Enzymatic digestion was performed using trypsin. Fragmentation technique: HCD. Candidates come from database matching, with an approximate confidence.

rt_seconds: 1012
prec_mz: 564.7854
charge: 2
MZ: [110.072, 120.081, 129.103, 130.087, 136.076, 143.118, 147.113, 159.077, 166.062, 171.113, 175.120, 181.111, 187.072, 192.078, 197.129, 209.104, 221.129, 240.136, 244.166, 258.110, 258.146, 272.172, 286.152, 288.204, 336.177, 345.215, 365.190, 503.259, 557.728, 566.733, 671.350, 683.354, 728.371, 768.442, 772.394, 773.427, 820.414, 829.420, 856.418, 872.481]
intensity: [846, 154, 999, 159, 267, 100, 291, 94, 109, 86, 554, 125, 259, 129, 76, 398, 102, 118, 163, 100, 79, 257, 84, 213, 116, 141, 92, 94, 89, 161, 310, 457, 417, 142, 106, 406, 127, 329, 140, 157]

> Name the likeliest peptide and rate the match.
EGLTGPAAQER (confidence 99%)

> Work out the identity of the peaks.
a2 = 159.077 | y1 = 175.120 | b2 = 187.072 | internal-PAA = 240.136 | y2-H2O = 286.152 | y6²⁺ = 336.177 | y4 = 503.259 | y6 = 671.350 | y7 = 728.371 | y8 = 829.420

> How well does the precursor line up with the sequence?
A theoretical m/z of 564.7858 puts the error at -0.8 ppm.

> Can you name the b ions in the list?
b2.